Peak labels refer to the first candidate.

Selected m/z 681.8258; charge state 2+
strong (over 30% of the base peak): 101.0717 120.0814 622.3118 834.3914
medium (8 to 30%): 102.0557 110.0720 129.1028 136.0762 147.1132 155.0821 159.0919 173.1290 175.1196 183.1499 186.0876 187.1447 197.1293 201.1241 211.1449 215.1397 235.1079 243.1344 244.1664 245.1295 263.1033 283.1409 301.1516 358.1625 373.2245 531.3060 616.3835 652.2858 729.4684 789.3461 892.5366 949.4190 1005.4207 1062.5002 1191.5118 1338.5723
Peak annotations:
- y7, 834.3914
- Imm-F, 120.0814
- Imm-Q, 101.0717
- y5, 622.3118
- y1, 175.1196
- y8, 949.4190
- b2-H2O, 155.0821
- b3-H2O, 283.1409
- y9, 1062.5002
- Imm-W, 159.0919
- b3, 301.1516
Proposed sequence: ATQIDPDGGWFR (90%)
PTMs: none
Molecular formula: C61H87N17O19
Monoisotopic mass: 1361.6364 Da
Error: +0.5 ppm
Cleavages seen: 5 of 11
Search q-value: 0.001
Protein match: Mycothiol S-conjugate amidase (mca2, A0ABY3YZN6)
Position in protein: 241-252
Termini: one end was not made by the enzyme
Order not shown by the fragments: A1-Q3, P6-D7, G8-F11

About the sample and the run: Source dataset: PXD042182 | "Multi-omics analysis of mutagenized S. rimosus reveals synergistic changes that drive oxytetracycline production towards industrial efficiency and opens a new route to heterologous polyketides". This sample is of Streptomyces rimosus subsp. rimosus origin. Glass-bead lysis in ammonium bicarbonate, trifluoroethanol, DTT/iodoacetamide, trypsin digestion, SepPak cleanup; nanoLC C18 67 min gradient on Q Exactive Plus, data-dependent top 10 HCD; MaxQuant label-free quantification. Enzyme used for proteolysis: trypsin. The software merged each recognised isotope cluster into one peak at charge 1.